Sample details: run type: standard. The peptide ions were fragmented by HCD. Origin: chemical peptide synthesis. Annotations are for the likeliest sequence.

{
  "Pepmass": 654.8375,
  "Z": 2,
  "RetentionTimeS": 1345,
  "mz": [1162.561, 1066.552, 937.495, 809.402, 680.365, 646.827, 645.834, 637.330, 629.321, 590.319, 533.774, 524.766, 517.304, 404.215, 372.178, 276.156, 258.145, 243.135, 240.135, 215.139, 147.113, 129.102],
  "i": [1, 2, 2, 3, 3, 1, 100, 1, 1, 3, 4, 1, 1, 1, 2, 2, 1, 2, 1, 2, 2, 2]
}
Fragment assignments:
* 147.113 = y1
* 276.156 = y2
* 404.215 = y3
* 517.304 = y4
* 680.365 = y5
* 809.402 = y6
* 937.495 = y7
* 1066.552 = y8
* 533.774 = y8^2
* 590.319 = y9^2
* 243.135 = b2
* 372.178 = b3
* 629.321 = b5
* 1162.561 = b9
* 129.102 = y1-H2O
* 258.145 = y2-H2O
* 524.766 = y8-H2O^2
* 215.139 = a2
* 645.834 = prec-H2O^2
Top candidate: ELEKEYLQEK [0.99]
Chemical formula: C58H93N13O21
Monoisotopic mass: 1307.6609 Da
Mass error: -0.3 ppm
Measured neutral mass: 1307.660 Da